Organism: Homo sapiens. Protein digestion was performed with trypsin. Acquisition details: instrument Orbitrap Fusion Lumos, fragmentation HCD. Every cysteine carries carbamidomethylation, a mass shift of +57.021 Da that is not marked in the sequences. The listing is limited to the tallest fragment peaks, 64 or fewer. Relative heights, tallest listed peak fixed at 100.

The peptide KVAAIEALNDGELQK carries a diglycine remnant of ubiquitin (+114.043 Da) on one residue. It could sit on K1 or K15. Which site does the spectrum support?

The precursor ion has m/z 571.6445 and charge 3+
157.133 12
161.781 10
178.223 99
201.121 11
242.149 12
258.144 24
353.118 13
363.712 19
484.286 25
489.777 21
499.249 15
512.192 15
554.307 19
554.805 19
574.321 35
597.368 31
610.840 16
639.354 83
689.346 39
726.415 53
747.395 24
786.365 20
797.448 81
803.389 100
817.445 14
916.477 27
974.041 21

Take y(6) at 689.346, b(6) at 726.415 and b(7) at 797.448: this evidence fits K1 and not K15. It sits on K1: K[GG]VAAIEALNDGELQK.

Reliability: 99%
Peak annotations: LQ internal (242.149); y(2)-NH3 (258.144); b(6)^2+ (363.712); b(4) (484.286); y(5) (574.321); b(5) (597.368); y(6) (689.346); b(6) (726.415); y(7)-NH3 (786.365); b(7) (797.448); y(7) (803.389); y(8) (916.477)